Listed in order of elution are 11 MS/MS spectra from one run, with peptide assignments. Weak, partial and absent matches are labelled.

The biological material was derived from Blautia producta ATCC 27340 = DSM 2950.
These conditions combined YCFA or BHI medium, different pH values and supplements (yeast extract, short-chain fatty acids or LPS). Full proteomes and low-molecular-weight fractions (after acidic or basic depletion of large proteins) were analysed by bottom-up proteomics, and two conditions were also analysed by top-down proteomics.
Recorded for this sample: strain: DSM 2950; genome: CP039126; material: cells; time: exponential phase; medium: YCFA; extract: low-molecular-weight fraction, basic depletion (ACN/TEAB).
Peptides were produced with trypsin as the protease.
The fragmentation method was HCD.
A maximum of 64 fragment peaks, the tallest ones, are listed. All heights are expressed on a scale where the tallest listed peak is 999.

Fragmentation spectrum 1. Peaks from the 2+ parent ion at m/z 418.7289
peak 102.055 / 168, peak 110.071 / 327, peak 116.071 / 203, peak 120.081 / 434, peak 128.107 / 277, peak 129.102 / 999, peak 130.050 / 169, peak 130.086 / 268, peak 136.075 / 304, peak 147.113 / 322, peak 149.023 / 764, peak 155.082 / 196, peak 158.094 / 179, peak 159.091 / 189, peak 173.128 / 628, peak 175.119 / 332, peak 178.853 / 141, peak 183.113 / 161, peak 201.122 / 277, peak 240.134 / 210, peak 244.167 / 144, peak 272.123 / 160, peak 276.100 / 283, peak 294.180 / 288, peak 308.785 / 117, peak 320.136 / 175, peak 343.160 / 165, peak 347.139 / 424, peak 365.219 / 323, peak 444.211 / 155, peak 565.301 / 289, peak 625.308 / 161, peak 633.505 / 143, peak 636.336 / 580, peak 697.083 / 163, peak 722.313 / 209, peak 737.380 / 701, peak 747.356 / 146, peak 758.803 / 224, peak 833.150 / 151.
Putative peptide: VTAAEAFK (95%)
Molecular formula: C38H61N9O12
Matched intensity: 51%
Neutral mass: 835.443 Da
Marked peaks: 102.055 = imm(E); 120.081 = imm(F); 129.102 = y1-H2O; 130.086 = y1-NH3; 147.113 = y1; 173.128 = a2; 183.113 = b2-H2O; 201.122 = b2; 244.167 = a3; 272.123 = int. AAE; 294.180 = y2; 343.160 = int. AAEA; 365.219 = y3; 565.301 = y5; 636.336 = y6; 737.380 = y7

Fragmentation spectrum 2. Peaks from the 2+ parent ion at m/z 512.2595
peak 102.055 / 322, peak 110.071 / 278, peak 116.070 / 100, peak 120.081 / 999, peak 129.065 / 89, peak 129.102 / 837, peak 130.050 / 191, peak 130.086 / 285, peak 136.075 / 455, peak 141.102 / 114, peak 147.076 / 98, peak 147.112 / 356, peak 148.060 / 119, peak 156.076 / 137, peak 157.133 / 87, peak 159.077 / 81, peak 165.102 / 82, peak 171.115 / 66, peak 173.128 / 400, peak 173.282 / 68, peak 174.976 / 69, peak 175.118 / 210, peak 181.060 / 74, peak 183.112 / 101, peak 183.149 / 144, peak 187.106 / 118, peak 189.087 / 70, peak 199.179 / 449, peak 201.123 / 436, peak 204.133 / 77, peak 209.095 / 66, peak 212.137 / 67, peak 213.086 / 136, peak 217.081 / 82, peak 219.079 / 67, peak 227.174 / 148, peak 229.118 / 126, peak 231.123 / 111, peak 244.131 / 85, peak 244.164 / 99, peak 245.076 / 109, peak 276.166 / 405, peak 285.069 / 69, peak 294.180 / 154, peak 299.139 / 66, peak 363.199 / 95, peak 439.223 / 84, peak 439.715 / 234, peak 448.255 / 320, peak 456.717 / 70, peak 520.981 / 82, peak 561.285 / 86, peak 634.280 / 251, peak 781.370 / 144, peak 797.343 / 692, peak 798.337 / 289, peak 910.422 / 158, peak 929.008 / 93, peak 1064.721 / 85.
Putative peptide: LLYENDTR (85%)
Molecular formula: C44H70N12O16
Matched intensity: 27%
Neutral mass: 1022.504 Da
Marked peaks: 102.055 = imm(E); 136.075 = imm(Y); 175.118 = y1; 199.179 = a2; 227.174 = b2; 276.166 = y2; 634.280 = y5; 797.343 = y6; 910.422 = y7

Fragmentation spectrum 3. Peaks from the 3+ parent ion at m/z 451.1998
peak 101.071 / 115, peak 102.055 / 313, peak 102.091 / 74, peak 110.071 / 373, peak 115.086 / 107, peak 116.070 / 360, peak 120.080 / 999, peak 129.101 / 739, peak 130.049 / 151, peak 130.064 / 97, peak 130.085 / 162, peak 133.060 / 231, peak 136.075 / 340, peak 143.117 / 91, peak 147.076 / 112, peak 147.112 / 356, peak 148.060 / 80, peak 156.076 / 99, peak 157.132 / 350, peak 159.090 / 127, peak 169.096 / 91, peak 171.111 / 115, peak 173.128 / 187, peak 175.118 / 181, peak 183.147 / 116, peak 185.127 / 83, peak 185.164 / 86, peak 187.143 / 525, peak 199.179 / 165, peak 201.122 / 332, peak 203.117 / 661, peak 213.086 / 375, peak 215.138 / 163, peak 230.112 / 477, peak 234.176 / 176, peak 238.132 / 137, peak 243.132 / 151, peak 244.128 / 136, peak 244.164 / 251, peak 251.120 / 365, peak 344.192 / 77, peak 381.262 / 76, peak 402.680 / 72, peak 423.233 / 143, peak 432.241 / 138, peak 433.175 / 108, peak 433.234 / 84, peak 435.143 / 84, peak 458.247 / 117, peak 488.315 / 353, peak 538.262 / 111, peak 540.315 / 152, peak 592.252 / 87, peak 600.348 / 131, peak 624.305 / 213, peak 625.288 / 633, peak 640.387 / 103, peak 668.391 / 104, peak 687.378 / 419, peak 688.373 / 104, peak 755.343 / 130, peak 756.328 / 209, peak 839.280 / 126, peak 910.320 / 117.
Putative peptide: no peptide assigned
Neutral mass: 1350.578 Da

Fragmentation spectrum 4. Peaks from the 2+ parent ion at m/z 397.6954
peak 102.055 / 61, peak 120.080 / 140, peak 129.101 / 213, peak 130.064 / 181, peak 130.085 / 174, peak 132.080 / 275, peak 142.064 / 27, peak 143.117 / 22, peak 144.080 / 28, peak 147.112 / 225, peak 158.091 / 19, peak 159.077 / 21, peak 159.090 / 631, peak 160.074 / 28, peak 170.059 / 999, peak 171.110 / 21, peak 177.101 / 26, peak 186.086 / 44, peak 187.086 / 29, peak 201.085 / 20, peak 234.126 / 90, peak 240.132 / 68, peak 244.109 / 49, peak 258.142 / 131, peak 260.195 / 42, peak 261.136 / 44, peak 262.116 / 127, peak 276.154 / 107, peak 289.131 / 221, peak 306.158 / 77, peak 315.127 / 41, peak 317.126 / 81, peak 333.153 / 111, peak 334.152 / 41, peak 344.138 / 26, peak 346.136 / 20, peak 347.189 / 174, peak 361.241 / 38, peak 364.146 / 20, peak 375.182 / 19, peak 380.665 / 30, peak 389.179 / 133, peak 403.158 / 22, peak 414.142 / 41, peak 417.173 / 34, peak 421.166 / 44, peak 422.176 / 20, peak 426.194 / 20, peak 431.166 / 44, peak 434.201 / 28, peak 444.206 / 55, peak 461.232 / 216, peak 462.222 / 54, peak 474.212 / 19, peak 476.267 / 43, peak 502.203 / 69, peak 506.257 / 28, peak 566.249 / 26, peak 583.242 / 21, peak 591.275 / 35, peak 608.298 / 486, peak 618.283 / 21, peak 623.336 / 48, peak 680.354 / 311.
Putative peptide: WGSCLTK (45%)
Neutral mass: 793.376 Da
Marked peaks: 129.101 = y1-H2O; 130.085 = y1-NH3; 147.112 = y1; 159.090 = imm(W); 244.109 = b2; 361.241 = y3; 389.179 = precursor-NH3++; 591.275 = y6-NH3; 608.298 = y6

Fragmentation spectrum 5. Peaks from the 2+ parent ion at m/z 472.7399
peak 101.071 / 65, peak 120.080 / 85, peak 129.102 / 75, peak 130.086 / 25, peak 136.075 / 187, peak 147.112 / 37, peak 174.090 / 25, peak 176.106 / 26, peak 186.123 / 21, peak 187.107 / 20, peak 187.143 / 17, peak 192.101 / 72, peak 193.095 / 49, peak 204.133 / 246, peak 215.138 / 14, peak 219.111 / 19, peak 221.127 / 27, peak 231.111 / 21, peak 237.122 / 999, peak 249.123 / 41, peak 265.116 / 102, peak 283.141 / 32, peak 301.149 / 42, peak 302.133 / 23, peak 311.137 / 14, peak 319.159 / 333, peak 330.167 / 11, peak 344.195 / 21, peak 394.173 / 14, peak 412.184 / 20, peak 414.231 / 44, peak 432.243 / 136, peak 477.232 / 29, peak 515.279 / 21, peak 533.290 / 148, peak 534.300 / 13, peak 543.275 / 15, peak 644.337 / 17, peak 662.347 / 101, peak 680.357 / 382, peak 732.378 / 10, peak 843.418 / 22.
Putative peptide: FYTVETGK (55%)
Neutral mass: 943.465 Da
Marked peaks: 120.080 = imm(F); 129.102 = y1-H2O; 130.086 = y1-NH3; 136.075 = imm(Y); 147.112 = y1; 186.123 = y2-H2O; 187.107 = y2-NH3; 204.133 = y2; 283.141 = a2; 311.137 = b2; 394.173 = b3-H2O; 412.184 = b3; 515.279 = y5-H2O; 533.290 = y5

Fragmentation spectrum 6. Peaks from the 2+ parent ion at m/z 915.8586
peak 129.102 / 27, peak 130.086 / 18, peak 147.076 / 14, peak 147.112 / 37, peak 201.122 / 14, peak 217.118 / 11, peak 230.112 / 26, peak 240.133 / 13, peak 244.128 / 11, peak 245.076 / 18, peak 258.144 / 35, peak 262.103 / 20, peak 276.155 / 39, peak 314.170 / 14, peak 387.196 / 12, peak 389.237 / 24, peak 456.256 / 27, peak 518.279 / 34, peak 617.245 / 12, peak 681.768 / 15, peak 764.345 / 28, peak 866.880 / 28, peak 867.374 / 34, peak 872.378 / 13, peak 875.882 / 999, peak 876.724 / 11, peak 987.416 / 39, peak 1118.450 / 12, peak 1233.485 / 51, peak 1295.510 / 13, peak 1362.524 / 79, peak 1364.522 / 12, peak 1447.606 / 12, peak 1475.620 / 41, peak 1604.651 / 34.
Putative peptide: no peptide assigned
Neutral mass: 1829.703 Da

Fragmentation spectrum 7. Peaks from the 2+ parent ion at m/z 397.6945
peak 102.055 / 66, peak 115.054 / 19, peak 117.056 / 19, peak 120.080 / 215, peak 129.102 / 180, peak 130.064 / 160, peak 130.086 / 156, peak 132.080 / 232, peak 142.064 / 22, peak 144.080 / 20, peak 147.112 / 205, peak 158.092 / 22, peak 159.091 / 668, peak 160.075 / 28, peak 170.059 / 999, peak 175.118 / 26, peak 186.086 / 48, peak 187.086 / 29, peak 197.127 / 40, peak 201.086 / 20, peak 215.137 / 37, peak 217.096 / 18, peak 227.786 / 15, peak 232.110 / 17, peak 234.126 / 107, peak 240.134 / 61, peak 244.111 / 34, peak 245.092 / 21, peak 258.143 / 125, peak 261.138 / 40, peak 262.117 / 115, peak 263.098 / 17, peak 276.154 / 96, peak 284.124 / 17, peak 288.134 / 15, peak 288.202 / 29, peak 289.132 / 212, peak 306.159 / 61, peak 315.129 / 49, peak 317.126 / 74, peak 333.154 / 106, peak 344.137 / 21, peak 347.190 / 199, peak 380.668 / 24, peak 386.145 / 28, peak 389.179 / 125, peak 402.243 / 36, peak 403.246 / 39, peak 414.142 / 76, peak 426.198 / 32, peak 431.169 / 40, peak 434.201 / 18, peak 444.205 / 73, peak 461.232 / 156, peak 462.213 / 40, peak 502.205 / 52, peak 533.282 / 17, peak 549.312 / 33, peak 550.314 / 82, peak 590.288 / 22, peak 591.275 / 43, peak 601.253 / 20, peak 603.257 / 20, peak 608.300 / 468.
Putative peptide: not identified
Neutral mass: 793.374 Da

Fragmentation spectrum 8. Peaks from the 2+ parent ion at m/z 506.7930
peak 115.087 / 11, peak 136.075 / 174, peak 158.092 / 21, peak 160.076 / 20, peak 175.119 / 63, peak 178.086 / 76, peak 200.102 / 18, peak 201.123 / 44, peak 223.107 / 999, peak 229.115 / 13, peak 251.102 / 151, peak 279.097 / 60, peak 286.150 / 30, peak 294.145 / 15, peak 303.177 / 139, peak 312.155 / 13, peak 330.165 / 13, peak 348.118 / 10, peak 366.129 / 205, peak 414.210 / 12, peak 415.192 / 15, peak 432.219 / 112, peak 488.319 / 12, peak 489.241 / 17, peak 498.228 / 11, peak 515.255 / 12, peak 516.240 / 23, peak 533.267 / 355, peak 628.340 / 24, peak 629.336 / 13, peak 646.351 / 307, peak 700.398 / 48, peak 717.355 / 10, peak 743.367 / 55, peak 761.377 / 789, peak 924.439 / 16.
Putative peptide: AAGLPDIISR (70%)
Neutral mass: 1011.571 Da
Marked peaks: 115.087 = a2; 158.092 = y1-NH3; 175.119 = y1; 200.102 = b3; 488.319 = y4; 700.398 = y6

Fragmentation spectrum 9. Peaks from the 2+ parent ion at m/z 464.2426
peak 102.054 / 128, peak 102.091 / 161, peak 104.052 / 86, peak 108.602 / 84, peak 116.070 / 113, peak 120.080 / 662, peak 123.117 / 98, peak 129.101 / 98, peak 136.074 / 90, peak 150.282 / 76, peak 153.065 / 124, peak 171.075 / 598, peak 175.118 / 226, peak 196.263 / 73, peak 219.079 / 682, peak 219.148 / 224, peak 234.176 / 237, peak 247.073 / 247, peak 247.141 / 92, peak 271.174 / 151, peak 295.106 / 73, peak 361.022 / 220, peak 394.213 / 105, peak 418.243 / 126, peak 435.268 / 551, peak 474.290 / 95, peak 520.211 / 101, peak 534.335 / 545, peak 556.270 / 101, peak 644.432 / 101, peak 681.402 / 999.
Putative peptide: DMFVFIR (80%)
Neutral mass: 926.471 Da
Marked peaks: 104.052 = imm(M); 120.080 = imm(F); 175.118 = y1; 219.079 = a2; 219.148 = int. FV-CO; 247.073 = b2; 247.141 = int. FV; 271.174 = y2-NH3; 394.213 = int. FVF; 418.243 = y3-NH3; 435.268 = y3; 534.335 = y4; 681.402 = y5

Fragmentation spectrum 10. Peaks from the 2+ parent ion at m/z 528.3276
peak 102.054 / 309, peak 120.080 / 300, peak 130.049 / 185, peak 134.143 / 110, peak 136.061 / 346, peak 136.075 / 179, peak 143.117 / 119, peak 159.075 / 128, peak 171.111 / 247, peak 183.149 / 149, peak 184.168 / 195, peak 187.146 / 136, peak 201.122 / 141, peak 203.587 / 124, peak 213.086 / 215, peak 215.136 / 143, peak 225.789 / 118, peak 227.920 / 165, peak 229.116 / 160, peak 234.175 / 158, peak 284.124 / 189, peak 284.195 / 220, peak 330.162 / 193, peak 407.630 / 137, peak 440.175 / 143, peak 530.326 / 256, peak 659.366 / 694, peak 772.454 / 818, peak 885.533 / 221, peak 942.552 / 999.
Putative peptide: IGILEEILR (95%)
Molecular formula: C48H86N12O14
Matched intensity: 52%
Neutral mass: 1054.641 Da
Marked peaks: 102.054 = imm(E); 143.117 = a2; 171.111 = b2; 284.195 = b3; 530.326 = y4; 659.366 = y5; 772.454 = y6; 885.533 = y7; 942.552 = y8

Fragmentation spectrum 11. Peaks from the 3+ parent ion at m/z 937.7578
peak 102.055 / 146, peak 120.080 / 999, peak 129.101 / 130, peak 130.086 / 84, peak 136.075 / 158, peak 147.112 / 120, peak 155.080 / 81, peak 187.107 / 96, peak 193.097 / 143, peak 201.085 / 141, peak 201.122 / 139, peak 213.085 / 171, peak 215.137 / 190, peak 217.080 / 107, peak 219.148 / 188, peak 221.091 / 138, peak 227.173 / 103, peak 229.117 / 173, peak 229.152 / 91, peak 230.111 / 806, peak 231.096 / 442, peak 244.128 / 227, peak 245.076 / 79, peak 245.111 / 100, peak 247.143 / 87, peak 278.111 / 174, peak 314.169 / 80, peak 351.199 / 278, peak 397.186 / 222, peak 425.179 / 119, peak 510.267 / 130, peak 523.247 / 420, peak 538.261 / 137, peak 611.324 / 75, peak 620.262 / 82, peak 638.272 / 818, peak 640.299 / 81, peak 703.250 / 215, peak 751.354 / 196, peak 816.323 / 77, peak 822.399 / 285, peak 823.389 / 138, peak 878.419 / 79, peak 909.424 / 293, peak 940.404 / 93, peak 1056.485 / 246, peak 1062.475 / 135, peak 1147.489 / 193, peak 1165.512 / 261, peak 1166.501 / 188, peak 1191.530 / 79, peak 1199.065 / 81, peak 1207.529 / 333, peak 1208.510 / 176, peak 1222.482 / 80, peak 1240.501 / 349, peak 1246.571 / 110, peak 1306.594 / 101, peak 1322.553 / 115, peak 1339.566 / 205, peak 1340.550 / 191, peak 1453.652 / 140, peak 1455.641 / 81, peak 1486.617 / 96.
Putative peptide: unassigned
Neutral mass: 2810.252 Da